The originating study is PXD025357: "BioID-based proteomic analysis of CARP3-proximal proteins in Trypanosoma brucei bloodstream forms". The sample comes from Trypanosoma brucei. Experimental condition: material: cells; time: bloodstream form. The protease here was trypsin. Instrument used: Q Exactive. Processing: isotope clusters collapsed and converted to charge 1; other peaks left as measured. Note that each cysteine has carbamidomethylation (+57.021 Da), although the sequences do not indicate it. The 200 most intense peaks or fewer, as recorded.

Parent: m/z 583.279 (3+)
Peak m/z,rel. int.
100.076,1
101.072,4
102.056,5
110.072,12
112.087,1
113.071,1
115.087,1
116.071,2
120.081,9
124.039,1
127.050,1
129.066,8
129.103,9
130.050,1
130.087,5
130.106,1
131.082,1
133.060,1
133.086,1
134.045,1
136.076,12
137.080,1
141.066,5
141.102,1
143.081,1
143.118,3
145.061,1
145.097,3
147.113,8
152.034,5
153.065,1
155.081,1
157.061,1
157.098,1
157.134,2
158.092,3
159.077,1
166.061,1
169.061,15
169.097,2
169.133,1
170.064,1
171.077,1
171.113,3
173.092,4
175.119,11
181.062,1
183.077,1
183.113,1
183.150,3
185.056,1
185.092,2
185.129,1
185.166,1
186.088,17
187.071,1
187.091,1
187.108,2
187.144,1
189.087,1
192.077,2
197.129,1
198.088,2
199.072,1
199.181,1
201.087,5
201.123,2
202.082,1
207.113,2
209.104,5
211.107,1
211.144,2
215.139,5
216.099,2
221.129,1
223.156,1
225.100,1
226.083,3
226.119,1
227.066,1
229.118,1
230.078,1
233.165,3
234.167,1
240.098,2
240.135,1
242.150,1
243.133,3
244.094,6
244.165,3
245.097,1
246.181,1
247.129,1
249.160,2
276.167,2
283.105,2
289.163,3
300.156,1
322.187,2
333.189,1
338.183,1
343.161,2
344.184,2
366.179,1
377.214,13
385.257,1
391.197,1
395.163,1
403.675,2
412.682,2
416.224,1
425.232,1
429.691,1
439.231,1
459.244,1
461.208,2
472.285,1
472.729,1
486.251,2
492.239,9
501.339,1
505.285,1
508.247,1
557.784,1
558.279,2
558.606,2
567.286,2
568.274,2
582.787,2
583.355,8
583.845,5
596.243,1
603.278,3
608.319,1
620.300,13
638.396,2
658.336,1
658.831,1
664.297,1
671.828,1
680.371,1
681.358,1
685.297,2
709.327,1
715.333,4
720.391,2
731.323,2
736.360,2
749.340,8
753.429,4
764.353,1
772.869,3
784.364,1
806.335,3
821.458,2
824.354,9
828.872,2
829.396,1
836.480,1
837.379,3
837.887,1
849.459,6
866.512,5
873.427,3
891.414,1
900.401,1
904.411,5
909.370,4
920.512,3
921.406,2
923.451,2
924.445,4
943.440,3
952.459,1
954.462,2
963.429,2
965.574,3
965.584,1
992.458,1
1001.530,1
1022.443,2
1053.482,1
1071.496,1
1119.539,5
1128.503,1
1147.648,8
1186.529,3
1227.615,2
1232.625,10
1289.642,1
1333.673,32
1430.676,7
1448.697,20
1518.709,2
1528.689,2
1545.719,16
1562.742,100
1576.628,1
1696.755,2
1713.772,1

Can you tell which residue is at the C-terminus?
It is arginine (R).

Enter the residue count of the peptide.
Length: 15 residues.

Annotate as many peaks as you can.
| m/z | ion |
|---|---|
| 175.12 | y(1) |
| 276.17 | y(2) |
| 377.21 | y(3) |
| 492.24 | y(4) |
| 620.30 | y(5) |
| 749.34 | y(6) |
| 1119.54 | y(9) |
| 1232.63 | y(10) |
| 1333.67 | y(11) |
| 1448.70 | y(12) |
| 1562.74 | y(13) |
| 186.09 | b(2) |
| 603.28 | y(5)-NH3 |
| 658.34 | y(11)-H2O(2+) |
| 1430.68 | y(12)-H2O |
| 1545.72 | y(13)-NH3 |
| 772.87 | y(13)-H2O(2+) |
| 169.06 | b(2)-NH3 |
| 283.11 | b(3)-NH3 |
| 158.09 | a(2) |
| 187.14 | internal-TL-CO |
| 197.13 | internal-TL-H2O |
| 201.12 | internal-VE-CO |
| 202.08 | internal-ND-CO |
| 211.11 | internal-VE-H2O |
| 215.14 | internal-TL |
| 216.10 | internal-QD-CO |
| 229.12 | internal-VE |
| 230.08 | internal-ND |
| 244.09 | internal-QD |
| 101.07 | Imm-Q |
| 102.06 | Imm-E |
| 112.09 | Imm-R-NH3 |
| 170.06 | b(2)-NH3+i |
| 187.09 | b(2)+i |
| 245.10 | internal-QD+i |

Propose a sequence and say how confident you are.
1) GQNDTLRDVEQDTTR 99%